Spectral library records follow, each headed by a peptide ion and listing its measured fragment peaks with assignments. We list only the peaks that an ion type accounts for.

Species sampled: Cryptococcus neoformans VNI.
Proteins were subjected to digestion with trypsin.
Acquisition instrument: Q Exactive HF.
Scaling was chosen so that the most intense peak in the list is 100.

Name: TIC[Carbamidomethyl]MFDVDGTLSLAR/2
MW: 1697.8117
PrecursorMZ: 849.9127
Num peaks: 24
72.081 53 immonium V
86.097 48 immonium L/I
120.081 10 immonium F
133.043 67 immonium C(cam)
175.119 29 y1
187.144 100 a2
197.128 9 b2-H2O
215.139 53 b2
246.156 24 y2
264.084 25 int(C[Carbamidomethyl]M-CO)
292.078 43 int(C[Carbamidomethyl]M)
347.174 5 a3
359.240 17 y3
375.169 86 b3
439.147 22 int(C[Carbamidomethyl]MF)
446.272 29 y4
488.200 9 b4-H2O
506.210 18 b4
554.174 20 int(C[Carbamidomethyl]MFD)
559.356 14 y5
660.405 7 y6
717.422 21 y7
742.849 7 y13 2+
832.449 20 y8
Posterior probability: 99%